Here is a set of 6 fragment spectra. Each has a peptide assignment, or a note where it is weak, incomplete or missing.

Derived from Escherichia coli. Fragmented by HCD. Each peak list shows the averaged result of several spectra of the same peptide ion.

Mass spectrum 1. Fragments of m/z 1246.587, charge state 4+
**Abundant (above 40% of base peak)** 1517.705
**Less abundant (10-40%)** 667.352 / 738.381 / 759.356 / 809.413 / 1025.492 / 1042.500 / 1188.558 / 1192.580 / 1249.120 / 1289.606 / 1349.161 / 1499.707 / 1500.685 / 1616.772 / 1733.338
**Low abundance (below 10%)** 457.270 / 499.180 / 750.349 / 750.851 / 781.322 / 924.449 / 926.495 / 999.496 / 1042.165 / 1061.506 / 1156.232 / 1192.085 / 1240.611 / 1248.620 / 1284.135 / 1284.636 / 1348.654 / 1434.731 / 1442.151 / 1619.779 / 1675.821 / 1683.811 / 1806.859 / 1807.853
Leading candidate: DGPDNPANGPRPLYN(+0.98)VEKDAYVLAEGQN(+0.98)ELQVPMTYTDAAGNTFTK, tentative; or DGPDNPAN(+0.98)GPRPLYNVEKDAYVLAEGQN(+0.98)ELQVPMTYTDAAGNTFTK, speculative
Protein's organism: Escherichia coli
Fragment annotation, taking the likeliest candidate: 499.180 -> b5, 667.352 -> y6, 738.381 -> y7, 750.349 -> y14-H2O++, 750.851 -> y14-NH3++, 759.356 -> y14++, 781.322 -> b8, 809.413 -> y8, 924.449 -> y9, 1025.492 -> y10, 1042.500 -> y19-H2O++, 1061.506 -> b20++, 1156.232 -> b32+++, 1188.558 -> b12, 1192.580 -> b22++, 1240.611 -> b23-NH3++, 1249.120 -> b23++, 1284.636 -> b24++, 1289.606 -> y12, 1349.161 -> b25++, 1499.707 -> y14-H2O, 1500.685 -> y14-NH3, 1517.705 -> y14, 1616.772 -> y15, 1675.821 -> b31-NH3++, 1807.853 -> b17

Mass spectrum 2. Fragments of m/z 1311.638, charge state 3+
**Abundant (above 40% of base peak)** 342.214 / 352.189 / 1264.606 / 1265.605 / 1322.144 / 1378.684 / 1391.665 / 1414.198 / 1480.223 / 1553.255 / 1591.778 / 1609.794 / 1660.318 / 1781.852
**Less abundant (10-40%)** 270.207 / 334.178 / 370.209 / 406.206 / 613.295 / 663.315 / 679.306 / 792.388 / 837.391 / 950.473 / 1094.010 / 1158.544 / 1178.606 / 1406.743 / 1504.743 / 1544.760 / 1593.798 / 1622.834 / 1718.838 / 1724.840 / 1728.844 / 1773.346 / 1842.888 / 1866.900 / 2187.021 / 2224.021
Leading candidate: AQGIN(+0.98)ETLFMALITLESQENHSIQPSELSC(+57.02)ALGSSR, firm
Calculated mass: 3931.8932 Da; Protein's organism: Escherichia coli; Residues the ladder does not order: A1-I4, F9-M10, T14-L15, S17-E19, S22-I23, Q24-E27, S29-L32, G33-R36
Fragment annotation: 342.214 -> a4, 370.209 -> b4, 406.206 -> y4, 837.391 -> y8, 950.473 -> y9, 1094.010 -> y20++, 1158.544 -> y21++, 1265.605 -> y23++, 1322.144 -> y24++, 1378.684 -> y25++, 1391.665 -> y13, 1414.198 -> y26++, 1544.760 -> y28-NH3++, 1553.255 -> y28++, 1591.778 -> y15, 1609.794 -> y29++, 1660.318 -> y30++, 1724.840 -> y31++, 1728.844 -> y16, 1773.346 -> y32-H2O++, 1842.888 -> y17, 2187.021 -> y20

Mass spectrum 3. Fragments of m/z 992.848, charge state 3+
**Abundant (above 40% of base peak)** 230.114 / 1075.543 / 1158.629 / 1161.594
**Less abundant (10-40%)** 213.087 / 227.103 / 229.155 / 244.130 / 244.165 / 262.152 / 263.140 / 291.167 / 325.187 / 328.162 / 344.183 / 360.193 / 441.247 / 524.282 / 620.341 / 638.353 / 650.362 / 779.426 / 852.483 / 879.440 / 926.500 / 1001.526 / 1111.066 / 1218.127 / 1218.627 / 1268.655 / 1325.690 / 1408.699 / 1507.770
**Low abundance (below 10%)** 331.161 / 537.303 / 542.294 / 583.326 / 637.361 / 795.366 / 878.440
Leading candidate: AQQLTLTAPEMTALVGGMRVLGANFDGSK, good
Calculated mass: 2975.5209 Da; Protein's organism: Escherichia coli; Residues the ladder does not order: A1-Q3, P9-L14, G16-L21, G22-D26, G27-K29
Fragment annotation: 227.103 -> int PE, 291.167 -> y3, 328.162 -> b3, 441.247 -> b4, 524.282 -> b5-H2O, 542.294 -> b5, 638.353 -> b6-NH3, 795.366 -> y8, 1075.543 -> y21++, 1111.066 -> y22++, 1161.594 -> y23++, 1218.127 -> y24++, 1218.627 -> y24++ iso1, 1268.655 -> y25++, 1408.699 -> y14, 1507.770 -> y15

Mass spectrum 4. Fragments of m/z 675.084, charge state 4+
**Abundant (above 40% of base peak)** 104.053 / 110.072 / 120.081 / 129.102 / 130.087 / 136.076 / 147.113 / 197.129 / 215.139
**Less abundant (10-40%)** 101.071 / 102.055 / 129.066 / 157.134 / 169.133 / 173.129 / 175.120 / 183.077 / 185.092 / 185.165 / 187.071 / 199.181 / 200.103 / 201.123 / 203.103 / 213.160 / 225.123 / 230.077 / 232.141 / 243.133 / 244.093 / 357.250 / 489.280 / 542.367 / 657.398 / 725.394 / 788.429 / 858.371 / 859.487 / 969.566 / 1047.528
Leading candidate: AQAAHQMATC(+57.02)AMN(+0.98)N(+0.98)ILAQIN(+0.98)GKPLK, good
Calculated mass: 2696.3084 Da; Residues the ladder does not order: A1-Q2, A3-L16, A17-I19, G21-K22, P23-L24
Fragment annotation: 101.071 -> imm(Q), 104.053 -> imm(M), 110.072 -> imm(H), 129.102 -> y1-H2O, 130.087 -> y1-NH3, 147.113 -> y1, 183.077 -> b2-NH3, 200.103 -> b2, 357.250 -> y3, 542.367 -> y5, 657.398 -> y6, 969.566 -> y9

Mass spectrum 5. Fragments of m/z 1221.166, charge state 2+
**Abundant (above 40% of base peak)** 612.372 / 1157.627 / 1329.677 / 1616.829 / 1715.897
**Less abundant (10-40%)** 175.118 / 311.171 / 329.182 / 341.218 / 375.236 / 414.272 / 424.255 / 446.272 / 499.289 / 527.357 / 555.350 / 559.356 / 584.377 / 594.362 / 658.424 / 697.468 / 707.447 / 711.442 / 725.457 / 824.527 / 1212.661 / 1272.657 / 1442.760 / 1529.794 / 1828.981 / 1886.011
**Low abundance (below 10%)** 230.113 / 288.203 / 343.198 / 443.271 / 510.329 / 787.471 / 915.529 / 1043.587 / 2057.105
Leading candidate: AVITGLGIVSSIGN(+0.98)N(+0.98)QQEVLASLR, firm
Calculated mass: 2440.3173 Da; Protein's organism: Escherichia coli; Residues the ladder does not order: A1-T4, G5-L6, S10-N15
Fragment annotation: 175.118 -> y1, 288.203 -> y2, 329.182 -> int TGLG, 341.218 -> int GLGI, 375.236 -> y3, 424.255 -> b5-H2O, 446.272 -> y4, 527.357 -> a6, 555.350 -> b6, 559.356 -> y5, 584.377 -> a7, 594.362 -> b7-H2O, 612.372 -> b7, 658.424 -> y6, 697.468 -> a8, 707.447 -> b8-H2O, 725.457 -> b8, 787.471 -> y7, 824.527 -> b9, 915.529 -> y8, 1043.587 -> y9, 1212.661 -> precursor-NH3++, 2057.105 -> y20

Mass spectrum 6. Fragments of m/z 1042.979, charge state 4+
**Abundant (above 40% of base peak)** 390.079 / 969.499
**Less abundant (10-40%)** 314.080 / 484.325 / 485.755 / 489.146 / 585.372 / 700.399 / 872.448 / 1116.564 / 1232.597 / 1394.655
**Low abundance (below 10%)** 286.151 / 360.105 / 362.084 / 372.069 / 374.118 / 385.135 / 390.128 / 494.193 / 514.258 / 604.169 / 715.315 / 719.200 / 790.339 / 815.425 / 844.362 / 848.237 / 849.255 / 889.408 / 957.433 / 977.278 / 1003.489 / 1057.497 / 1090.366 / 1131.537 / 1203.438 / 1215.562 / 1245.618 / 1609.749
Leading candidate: C(+39.99)DMVDDEELLELVEM(+15.99)EVRELLSQYDFPGDDTPIVR, firm
Calculated mass: 4167.8850 Da; Residues the ladder does not order: C1-M3, E11-L21, S22-Q23, Y24-D25, P32-R35
Fragment annotation: 286.151 -> int RE, 360.105 -> int DDE, 362.084 -> a3, 372.069 -> b3-H2O, 374.118 -> int DEE, 385.135 -> int PGDD, 390.079 -> b3, 484.325 -> y4, 489.146 -> b4, 494.193 -> int SQYD, 514.258 -> int EVRE, 585.372 -> y5, 604.169 -> b5, 700.399 -> y6, 719.200 -> b6, 815.425 -> y7, 848.237 -> b7, 849.255 -> b7 iso1, 872.448 -> y8, 969.499 -> y9, 977.278 -> b8, 1090.366 -> b9, 1116.564 -> y10, 1203.438 -> b10, 1394.655 -> y12, 1609.749 -> y14